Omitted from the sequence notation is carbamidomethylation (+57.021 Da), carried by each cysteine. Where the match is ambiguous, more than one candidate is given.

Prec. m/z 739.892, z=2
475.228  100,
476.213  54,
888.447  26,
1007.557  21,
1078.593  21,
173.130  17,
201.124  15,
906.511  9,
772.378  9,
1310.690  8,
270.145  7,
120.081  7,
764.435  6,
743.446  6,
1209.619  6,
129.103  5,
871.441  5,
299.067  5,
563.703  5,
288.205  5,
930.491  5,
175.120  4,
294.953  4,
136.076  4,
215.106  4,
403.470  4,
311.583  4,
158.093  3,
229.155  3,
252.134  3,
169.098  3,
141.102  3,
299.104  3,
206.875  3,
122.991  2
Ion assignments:
- 175.120: y1
- 288.205: y2
- 743.446: y6
- 906.511: y7
- 1007.557: y8
- 1078.593: y9
- 1310.690: y11
- 169.098: b2
- 270.145: b3
- 158.093: y1-NH3
- 252.134: b3-H2O
- 141.102: a2
- 136.076: imm Y
Putative peptide: APTMATYQVVELR [99%]
Molecular formula: C65H107N17O20S; Calculated mass: 1477.7599 Da; Bonds covered: 8 of 12; Measured neutral mass: 1477.769 Da

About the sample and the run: Derived from Homo sapiens. Method used for fragmentation: HCD.